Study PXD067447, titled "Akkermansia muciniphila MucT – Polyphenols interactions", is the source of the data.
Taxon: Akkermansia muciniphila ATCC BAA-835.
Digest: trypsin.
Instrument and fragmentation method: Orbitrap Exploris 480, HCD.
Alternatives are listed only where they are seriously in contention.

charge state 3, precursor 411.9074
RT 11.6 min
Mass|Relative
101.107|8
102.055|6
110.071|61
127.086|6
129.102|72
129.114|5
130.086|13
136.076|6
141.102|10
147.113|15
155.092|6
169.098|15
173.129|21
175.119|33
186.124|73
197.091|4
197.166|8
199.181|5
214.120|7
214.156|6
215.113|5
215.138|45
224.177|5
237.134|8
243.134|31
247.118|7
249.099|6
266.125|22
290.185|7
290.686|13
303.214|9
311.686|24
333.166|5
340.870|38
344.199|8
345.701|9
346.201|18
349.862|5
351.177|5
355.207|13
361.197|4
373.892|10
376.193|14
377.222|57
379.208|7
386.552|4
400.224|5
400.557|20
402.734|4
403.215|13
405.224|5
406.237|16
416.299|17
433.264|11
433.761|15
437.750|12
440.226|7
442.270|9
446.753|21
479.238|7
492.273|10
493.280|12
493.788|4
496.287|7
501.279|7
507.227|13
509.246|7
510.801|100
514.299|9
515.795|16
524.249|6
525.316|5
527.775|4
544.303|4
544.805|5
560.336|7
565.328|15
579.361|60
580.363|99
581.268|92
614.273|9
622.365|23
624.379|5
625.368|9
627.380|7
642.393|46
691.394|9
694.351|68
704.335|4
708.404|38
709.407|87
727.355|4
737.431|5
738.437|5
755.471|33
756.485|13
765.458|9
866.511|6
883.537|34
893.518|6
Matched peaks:
y1+ 147.113
y5+ 642.393
y6+ 755.471
y7+ 883.537
y7++ 442.270
y8++ 510.801
y8+++ 340.870
y9++ 560.336
y9+++ 373.892
b2+ 214.120
b3+ 351.177
b4+ 479.238
b9++ 544.303
y1-H2O+ 129.102
y1-NH3+ 130.086
y5-H2O+ 624.379
y5-NH3+ 625.368
y7-NH3+ 866.511
y7-H2O++ 433.264
y7-NH3++ 433.761
b2-NH3+ 197.091
b3-H2O+ 333.166
a2+ 186.124
prec-NH3+++ 406.237
internal HQI 379.208
internal PRLE 496.287
immonium K 101.107
immonium E 102.055
immonium H 110.071
immonium R 129.114
b9++ M+1 544.805
Peptide candidates:
#1 NVHQIPRLEK, probability 99%
Error: +1.1 ppm
Bond coverage: 6 of 9
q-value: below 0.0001
From protein: Large ribosomal subunit protein uL5 (rplE, B2UQM3)
Precursor neutral mass: 1232.700 Da
Order taken from the database: P6-E9